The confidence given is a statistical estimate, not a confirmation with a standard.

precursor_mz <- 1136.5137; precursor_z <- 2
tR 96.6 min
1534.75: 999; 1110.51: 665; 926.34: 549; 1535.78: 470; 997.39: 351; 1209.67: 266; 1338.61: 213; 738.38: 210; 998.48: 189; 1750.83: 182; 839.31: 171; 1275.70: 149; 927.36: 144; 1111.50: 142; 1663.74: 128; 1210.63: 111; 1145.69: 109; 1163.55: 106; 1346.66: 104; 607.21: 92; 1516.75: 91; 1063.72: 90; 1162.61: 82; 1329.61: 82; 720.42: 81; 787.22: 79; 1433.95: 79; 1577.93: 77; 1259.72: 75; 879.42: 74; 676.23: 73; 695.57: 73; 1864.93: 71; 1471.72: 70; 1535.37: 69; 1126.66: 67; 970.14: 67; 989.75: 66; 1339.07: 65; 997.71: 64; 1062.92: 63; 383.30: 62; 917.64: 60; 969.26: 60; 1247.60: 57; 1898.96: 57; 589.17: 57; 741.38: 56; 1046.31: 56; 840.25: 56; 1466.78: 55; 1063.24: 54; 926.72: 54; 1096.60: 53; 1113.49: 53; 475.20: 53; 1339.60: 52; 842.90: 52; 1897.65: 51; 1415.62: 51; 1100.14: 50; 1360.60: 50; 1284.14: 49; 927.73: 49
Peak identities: 839.31 is y7, 926.34 is y8, 997.39 is y9, 1110.51 is y10, 1209.67 is y11, 1338.61 is y12, 1534.75 is y14, 1663.74 is y15, 1750.83 is y16, 1864.93 is y17, 738.38 is b6, 1162.61 is b10, 1275.70 is b11, 1346.66 is b12, 1577.93 is b15, 1516.75 is y14-18, 720.42 is b6-18, 1329.61 is b12-17, 1415.62 is b13-18, 1247.60 is a11, 840.25 is y7 isotope, 1111.50 is y10 isotope, 1210.63 is y11 isotope
Rank 1: YLMNSEPVEVLASGSC(+57.02)C(+57.02)IDK
Estimated probability: 99%
PTMs: carbamidomethylation on C16 and carbamidomethylation on C17; Calculated monoisotopic mass: 2271.0221 Da; Matched intensity: 60%; From protein: Inositol 2-dehydrogenase (AB1Y20_012288, A0AB34K2N9); Residues: 259-278; Protein's organism: Prymnesium parvum; Order taken from the database: Y1-M3, P7-V8, G14-S15, C16-K20

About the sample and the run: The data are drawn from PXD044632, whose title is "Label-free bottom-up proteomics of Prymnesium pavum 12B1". The sample originates from Prymnesium parvum. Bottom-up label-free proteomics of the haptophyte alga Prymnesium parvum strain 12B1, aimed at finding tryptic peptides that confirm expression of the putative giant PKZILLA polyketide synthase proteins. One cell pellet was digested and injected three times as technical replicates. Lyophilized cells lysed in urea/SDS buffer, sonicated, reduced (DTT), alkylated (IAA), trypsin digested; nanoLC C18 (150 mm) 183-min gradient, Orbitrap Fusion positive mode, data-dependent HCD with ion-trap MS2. Conditions of this sample: strain: 12B1; material: lyophilized cell pellet; extract: tryptic peptides (urea/SDS lysate). Cleaved with trypsin. For these measurements the instrument was Orbitrap Fusion and fragmentation was done by CID. Expect fragment mass errors of up to 0.5 m/z.